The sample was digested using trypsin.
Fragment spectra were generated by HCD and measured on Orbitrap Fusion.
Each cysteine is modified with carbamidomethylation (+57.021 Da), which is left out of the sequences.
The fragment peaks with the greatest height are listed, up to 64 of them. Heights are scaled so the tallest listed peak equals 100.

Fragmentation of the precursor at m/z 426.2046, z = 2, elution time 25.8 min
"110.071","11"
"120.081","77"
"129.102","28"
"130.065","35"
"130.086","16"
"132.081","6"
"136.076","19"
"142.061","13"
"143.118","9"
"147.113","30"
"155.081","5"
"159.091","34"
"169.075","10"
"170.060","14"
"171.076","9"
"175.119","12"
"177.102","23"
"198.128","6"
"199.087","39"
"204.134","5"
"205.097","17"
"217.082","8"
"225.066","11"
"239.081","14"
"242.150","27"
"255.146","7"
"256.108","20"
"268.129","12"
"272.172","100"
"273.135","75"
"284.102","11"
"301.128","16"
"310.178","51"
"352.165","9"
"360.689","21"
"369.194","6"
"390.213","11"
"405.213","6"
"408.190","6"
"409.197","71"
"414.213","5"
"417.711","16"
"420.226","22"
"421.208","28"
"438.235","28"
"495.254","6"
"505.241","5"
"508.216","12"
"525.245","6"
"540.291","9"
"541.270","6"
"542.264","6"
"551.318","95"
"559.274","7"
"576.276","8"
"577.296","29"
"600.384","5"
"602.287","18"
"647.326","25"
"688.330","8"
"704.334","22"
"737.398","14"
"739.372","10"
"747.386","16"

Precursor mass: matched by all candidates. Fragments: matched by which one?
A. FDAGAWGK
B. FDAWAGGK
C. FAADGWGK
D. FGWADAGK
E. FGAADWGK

Answer: E
Counting the matched b and y ions gives 4 for A, 3 for B, 4 for C, 5 for D and 7 for E.

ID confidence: 99%
Fragment assignments:
ion	m/z
y1	147.113
y2	204.134
y3	390.213
y4	505.241
y5	576.276
y7	704.334
b2	205.097
y1-H2O	129.102
y1-NH3	130.086
a2	177.102
immonium F	120.081
immonium W	159.091